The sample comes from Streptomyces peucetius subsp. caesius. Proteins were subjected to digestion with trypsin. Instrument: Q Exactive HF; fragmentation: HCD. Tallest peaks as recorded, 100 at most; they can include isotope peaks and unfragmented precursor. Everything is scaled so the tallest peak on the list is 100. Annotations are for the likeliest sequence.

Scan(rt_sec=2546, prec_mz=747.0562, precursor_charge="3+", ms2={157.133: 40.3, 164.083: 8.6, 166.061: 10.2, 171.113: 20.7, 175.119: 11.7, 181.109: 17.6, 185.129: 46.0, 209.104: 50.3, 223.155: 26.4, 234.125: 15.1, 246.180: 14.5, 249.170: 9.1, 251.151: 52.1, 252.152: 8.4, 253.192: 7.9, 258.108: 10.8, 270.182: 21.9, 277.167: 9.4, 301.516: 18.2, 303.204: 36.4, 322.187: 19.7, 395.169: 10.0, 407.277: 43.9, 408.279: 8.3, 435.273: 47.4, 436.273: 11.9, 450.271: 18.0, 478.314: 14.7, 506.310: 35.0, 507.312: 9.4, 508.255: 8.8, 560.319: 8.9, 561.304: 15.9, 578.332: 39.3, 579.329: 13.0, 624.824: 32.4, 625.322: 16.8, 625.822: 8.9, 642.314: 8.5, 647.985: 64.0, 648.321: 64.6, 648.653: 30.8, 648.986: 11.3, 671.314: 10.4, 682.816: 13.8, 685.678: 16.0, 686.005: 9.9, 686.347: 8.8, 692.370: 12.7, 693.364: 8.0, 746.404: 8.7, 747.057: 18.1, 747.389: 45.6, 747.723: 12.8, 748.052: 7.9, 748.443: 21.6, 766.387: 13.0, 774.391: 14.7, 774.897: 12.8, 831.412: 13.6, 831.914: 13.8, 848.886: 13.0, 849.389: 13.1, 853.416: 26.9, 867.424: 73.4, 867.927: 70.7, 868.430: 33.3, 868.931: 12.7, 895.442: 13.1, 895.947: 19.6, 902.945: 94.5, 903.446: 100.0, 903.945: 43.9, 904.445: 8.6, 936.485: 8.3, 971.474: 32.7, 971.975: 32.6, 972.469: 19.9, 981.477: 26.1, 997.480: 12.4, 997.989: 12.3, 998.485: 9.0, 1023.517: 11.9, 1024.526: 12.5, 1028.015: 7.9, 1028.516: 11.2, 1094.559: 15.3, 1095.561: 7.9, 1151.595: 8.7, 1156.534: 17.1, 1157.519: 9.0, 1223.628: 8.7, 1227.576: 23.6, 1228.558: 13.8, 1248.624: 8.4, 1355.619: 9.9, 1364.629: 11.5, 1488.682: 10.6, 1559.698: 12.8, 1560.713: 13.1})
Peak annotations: 157.13 [a2], 181.11 [int. HA-28], 185.13 [b2], 209.10 [int. HA], 223.16 [int. LH-28], 246.18 [y2], 251.15 [int. LH], 252.15 [int. LH+i], 258.11 [int. AGE], 303.20 [y3], 322.19 [int. LHA], 395.17 [int. HAGE], 407.28 [a4], 408.28 [a4+i], 435.27 [b4], 436.27 [b4+i], 450.27 [y4], 478.31 [a5], 506.31 [b5], 507.31 [b5+i], 561.30 [y5-17], 578.33 [y5], 624.82 [y11^2], 625.32 [y11^2+i], 625.82 [y11^2+2i], 647.99 [y18^3], 648.32 [y18^3+i], 648.65 [y18^3+2i], 648.99 [y18^3+3i], 685.68 [y19^3], 692.37 [b7], 693.36 [y6], 747.06 [precursor^3], 747.39 [precursor^3+i], 747.72 [precursor^3+2i], 748.05 [precursor^3+3i], 774.39 [y14^2], 774.90 [y14^2+i], 831.41 [b16^2], 831.91 [b16^2+i], 867.42 [y16^2], 867.93 [y16^2+i], 868.43 [y16^2+2i], 868.93 [y16^2+3i], 895.44 [b17^2], 895.95 [b17^2+i], 902.95 [y17^2], 903.45 [y17^2+i], 903.95 [y17^2+2i], 904.45 [y17^2+3i], 971.47 [y18^2], 971.98 [y18^2+i], 972.47 [y18^2+2i], 997.48 [b19^2], 997.99 [b19^2+i], 998.49 [b19^2+2i], 1028.02 [y19^2], 1028.52 [y19^2+i], 1248.62 [y11]
ID: ALLHAGEIADQAREADQFGVK
Confidence: 0.99
Not ruled out: -
Elemental formula: C97H155N29O32; Precursor error: +3.3 ppm; Bonds covered: 11 of 20; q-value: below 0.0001; Taxon: Streptomyces peucetius